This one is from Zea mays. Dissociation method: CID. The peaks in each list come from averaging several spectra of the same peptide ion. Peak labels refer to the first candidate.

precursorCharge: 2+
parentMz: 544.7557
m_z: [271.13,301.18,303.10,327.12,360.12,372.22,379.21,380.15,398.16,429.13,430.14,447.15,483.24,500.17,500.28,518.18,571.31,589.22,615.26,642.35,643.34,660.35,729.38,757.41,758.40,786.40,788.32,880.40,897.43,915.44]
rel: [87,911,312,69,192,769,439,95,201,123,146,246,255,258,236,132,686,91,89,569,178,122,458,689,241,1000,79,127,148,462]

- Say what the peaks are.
    301.18 y3
  372.22 y4
  500.28 y5
  571.31 y6
  642.35 y7
  729.38 y8
  786.40 y9
  915.44 y10
  303.10 b2
  360.12 b3
  447.15 b4
  518.18 b5
  589.22 b6
  788.32 b8
  483.24 y5-NH3
  897.43 y10-H2O
  429.13 b4-H2O
  500.17 b5-H2O
  271.13 int AAQ

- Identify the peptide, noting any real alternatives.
  * [+42.0106]-MEGSAAQAPGK (99%)

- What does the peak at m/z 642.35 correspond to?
  Peak at m/z 642.35, assigned y7: the last 7 residues (AAQAPGK), charge 1+.